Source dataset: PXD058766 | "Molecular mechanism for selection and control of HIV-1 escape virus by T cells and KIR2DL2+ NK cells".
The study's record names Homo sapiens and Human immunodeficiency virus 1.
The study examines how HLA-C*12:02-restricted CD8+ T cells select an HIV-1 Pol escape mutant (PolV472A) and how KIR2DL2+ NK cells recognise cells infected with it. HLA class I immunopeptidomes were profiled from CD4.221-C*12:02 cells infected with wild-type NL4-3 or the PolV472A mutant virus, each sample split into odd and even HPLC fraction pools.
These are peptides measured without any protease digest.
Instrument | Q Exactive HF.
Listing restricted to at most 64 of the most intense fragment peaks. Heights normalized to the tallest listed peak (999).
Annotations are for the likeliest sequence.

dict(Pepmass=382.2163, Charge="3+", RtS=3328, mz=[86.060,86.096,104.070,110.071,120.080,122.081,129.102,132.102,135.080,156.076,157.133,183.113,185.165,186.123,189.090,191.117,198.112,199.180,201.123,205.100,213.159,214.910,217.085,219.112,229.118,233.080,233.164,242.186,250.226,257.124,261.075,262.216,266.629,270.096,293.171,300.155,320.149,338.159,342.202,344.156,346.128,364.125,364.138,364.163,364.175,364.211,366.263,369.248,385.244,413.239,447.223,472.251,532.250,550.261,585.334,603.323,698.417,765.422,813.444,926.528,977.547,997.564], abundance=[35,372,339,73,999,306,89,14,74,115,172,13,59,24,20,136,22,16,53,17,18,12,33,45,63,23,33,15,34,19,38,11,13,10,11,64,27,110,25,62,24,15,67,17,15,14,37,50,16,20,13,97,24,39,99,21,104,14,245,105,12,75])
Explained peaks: 86.10 = Imm-L/I | 110.07 = Imm-H | 120.08 = Imm-F | 156.08 = y1 | 191.12 = a2 | 201.12 = internal ID-CO | 219.11 = b2 | 229.12 = internal ID | 242.19 = internal IK | 257.12 = y2 | 293.17 = y5^2 | 300.16 = internal AID | 342.20 = internal IDI | 344.16 = y3 | 413.24 = internal AIDI | 447.22 = b4 | 472.25 = y4 | 585.33 = y5 | 698.42 = y6 | 813.44 = y7 | 926.53 = y8 | 997.56 = y9
Call: FAIDIIKSTH
Confidence: 99%
Calculated monoisotopic mass: 1143.6288 Da; Explained intensity: 59%; Precursor neutral mass: 1143.627 Da; Stretches of unproven order: none